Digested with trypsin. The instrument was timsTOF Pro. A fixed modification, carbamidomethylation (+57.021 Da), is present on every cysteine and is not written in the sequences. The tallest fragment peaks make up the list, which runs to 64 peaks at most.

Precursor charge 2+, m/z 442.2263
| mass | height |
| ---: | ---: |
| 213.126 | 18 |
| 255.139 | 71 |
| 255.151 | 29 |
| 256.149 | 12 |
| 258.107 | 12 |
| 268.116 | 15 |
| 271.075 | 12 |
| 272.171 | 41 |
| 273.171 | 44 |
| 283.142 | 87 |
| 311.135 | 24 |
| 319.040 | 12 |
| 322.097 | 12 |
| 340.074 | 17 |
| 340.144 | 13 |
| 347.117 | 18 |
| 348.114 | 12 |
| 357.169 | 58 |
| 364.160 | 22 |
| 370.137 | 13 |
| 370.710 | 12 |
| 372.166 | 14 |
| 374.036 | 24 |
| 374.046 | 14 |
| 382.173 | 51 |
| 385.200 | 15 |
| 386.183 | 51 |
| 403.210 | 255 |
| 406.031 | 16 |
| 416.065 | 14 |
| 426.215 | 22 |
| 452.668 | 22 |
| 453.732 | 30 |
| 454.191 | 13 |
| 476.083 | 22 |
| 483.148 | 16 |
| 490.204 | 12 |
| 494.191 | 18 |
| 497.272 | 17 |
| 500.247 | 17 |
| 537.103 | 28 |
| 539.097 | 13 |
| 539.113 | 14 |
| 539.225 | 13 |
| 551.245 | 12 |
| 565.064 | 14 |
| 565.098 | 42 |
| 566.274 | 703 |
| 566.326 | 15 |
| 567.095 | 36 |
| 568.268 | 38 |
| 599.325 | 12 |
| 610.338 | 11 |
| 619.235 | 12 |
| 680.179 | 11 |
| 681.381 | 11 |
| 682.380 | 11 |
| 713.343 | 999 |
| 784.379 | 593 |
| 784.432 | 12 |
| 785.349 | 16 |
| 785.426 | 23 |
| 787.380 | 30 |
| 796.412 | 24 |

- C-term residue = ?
  R, that is, arginine.

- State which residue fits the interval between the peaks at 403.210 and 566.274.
  Gap: 163.064 | Match: tyrosine (Y) | Residue mass: 163.063

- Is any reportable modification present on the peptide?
  No, none.

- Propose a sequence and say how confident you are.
  VAFYMPR (99%)

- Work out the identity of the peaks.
  272.171: y2 | 382.173: internal AFY | 385.200: y3-H2O | 386.183: y3-NH3 | 403.210: y3 | 566.274: y4 | 713.343: y5 | 784.379: y6

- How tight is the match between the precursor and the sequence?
  Against the calculated m/z of 442.2284, the error is -4.7 ppm.